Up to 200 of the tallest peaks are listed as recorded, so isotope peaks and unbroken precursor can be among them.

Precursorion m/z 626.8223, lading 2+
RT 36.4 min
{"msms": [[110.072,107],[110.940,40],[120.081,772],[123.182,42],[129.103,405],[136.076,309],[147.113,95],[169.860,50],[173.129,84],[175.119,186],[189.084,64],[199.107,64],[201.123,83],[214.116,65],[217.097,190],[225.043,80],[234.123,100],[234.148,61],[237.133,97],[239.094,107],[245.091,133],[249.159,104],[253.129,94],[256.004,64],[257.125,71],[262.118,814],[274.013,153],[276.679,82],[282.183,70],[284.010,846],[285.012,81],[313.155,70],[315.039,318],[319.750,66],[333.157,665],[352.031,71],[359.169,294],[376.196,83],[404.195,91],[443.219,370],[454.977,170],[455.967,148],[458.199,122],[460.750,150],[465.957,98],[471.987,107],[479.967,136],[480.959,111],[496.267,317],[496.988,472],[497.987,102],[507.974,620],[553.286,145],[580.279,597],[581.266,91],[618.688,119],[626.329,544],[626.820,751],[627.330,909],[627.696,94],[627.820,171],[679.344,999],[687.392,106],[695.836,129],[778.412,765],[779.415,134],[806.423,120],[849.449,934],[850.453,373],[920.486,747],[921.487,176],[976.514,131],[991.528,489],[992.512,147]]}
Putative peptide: FNAAAVVHHMR
Confidence: 99%
Other contenders: nothing close
Formula: C55H85N19O13S; Theoretical neutral mass: 1251.6295 Da; Share of listed intensity explained: 55%; Bond coverage: 9 of 10; Taxon: Homo sapiens
Peak annotations:
  175.119 y1+
  443.219 y3+
  580.279 y4+
  679.344 y5+
  778.412 y6+
  849.449 y7+
  920.486 y8+
  460.750 y8++
  991.528 y9+
  496.267 y9++
  553.286 y10++
  262.118 b2+
  333.157 b3+
  404.195 b4+
  245.091 b2-NH3+
  458.199 b5-NH3+
  234.123 a2+
  376.196 a4+
  626.820 prec++
  214.116 internal AAA
  237.133 internal VH
  257.125 internal NAA
  110.072 immonium H
  120.081 immonium F
  779.415 y6+ 13C
  850.453 y7+ 13C
  921.487 y8+ 13C

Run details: The sample material stems from Homo sapiens. The technique used to fragment the peptides was HCD.